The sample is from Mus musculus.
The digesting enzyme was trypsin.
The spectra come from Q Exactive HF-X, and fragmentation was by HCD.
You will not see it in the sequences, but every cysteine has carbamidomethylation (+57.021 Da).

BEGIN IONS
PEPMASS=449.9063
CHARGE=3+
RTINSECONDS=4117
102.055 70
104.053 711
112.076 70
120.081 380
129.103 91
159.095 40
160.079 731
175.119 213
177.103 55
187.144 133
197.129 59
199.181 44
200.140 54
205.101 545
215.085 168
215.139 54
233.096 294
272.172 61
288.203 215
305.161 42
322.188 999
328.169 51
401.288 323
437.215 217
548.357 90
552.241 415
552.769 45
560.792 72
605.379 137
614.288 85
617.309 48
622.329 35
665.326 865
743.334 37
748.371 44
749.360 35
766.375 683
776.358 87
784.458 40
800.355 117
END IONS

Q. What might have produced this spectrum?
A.
#1 NLRDDEGFIIR - 0.99

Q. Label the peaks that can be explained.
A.
imm(E): 102.055
imm(F): 120.081
y1: 175.119
a2: 200.140
y2: 288.203
y3: 401.288
y4: 548.357
y9^2: 560.792
y5: 605.379
b5: 614.288
b6: 743.334
b7: 800.355

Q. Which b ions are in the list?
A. b5, b6 and b7.

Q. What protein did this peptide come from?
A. Unconventional myosin-VI (Myo6, Q64331), residues 570 to 580.

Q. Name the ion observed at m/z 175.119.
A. m/z 175.119 is y1: the last residue (R), charge 1+.

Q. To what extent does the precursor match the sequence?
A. Calculation gives m/z 449.9054, hence an error of +2.1 ppm.